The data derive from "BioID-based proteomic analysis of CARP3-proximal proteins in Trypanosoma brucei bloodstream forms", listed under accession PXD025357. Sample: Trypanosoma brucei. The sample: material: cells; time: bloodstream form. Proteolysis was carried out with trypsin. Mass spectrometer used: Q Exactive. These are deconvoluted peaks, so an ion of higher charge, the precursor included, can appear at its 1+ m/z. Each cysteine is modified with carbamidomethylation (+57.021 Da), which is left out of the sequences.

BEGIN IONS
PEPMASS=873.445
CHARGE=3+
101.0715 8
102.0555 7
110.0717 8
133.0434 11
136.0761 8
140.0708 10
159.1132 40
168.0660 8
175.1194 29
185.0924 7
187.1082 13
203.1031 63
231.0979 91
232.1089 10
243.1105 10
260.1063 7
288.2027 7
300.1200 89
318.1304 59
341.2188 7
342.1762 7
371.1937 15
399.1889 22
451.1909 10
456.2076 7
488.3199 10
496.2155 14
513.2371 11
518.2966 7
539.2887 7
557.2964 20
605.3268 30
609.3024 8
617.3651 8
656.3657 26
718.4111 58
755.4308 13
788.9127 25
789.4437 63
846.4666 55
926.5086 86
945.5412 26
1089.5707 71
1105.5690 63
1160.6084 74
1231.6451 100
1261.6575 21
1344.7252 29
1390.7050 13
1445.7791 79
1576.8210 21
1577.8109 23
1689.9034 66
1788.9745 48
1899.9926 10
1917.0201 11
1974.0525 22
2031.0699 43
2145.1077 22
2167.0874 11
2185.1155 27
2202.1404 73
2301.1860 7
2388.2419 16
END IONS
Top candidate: TESVGNGGQVLMTLAAYHALSTLER, near certain, 99%
Mods: none | Monoisotopic mass: 2617.3170 Da | Backbone bonds with an ion: 21 of 24 | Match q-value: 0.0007 | Protein: adenylate cyclase (Tb04.3I12.1040, Q583D2) | Position in protein: 1015-1039 | Taxon: Trypanosoma brucei | Stretches of unproven order: T1-E2, T22-E24
Ions assigned: 175.1194 (y_1) | 518.2966 (y_4) | 605.3268 (y_5) | 718.4111 (y_6) | 789.4437 (y_7) | 926.5086 (y_8) | 1089.5707 (y_9) | 1160.6084 (y_10) | 1231.6451 (y_11) | 1344.7252 (y_12) | 1445.7791 (y_13) | 1576.8210 (y_14) | 788.9127 (y_14^2+) | 1689.9034 (y_15) | 1788.9745 (y_16) | 1917.0201 (y_17) | 1974.0525 (y_18) | 2031.0699 (y_19) | 2145.1077 (y_20) | 2202.1404 (y_21) | 2388.2419 (y_23) | 231.0979 (b_2) | 318.1304 (b_3) | 1899.9926 (y_17-NH3) | 2185.1155 (y_21-NH3) | 300.1200 (b_3-H2O) | 399.1889 (b_4-H2O) | 456.2076 (b_5-H2O) | 203.1031 (a_2) | 159.1132 (int. SV-CO) | 187.1082 (int. SV) | 243.1105 (int. GGQ) | 341.2188 (int. QVL) | 342.1762 (int. GGQV) | 101.0715 (imm. Q) | 102.0555 (imm. E) | 110.0717 (imm. H) | 136.0761 (imm. Y) | 1577.8109 (y_14 isotope)